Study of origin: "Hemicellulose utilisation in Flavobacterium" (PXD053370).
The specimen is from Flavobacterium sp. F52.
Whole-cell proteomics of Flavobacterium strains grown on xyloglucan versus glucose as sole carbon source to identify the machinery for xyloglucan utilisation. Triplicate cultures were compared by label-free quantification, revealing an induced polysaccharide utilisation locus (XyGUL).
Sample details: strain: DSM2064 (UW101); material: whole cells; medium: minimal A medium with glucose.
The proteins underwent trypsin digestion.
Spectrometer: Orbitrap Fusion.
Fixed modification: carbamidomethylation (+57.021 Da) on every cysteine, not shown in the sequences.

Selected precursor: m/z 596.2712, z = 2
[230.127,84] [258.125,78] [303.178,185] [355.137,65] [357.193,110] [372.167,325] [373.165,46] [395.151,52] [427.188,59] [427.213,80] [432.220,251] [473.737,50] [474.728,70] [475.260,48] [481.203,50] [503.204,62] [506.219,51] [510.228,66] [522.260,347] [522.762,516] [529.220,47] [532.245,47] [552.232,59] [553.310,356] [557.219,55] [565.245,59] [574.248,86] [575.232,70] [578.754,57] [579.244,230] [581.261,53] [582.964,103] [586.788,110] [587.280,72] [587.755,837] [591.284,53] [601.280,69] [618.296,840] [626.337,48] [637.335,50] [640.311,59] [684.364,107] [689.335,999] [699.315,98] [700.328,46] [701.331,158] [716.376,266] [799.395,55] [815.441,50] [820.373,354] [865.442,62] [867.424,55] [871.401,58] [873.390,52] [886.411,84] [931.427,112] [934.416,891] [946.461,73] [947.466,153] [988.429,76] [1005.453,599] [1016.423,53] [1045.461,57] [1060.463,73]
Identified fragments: 303.178 = y_2 +QR, 432.220 = y_3 +E, 618.296 = y_4 +W, 689.335 = y_5 +A, 820.373 = y_6 +M, 934.416 = y_7 +N, 1005.453 = y_8 +A, 258.125 = b_2 +WA, 372.167 = b_3 +N, 503.204 = b_4 +M, 574.248 = b_5 +A, 601.280 = y_4-NH3, 988.429 = y_8-NH3, 355.137 = b_3-NH3, 557.219 = b_5-NH3, 230.127 = a_2, 587.755 = precursor-NH3^2
What it could be:
1. WANMAWEQR (99%)
Mods: none | Formula: C53H74N16O14S | Calculated mass: 1190.5291 Da | Precursor error: -1.1 ppm | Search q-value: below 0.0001 | Measured neutral mass: 1190.528 Da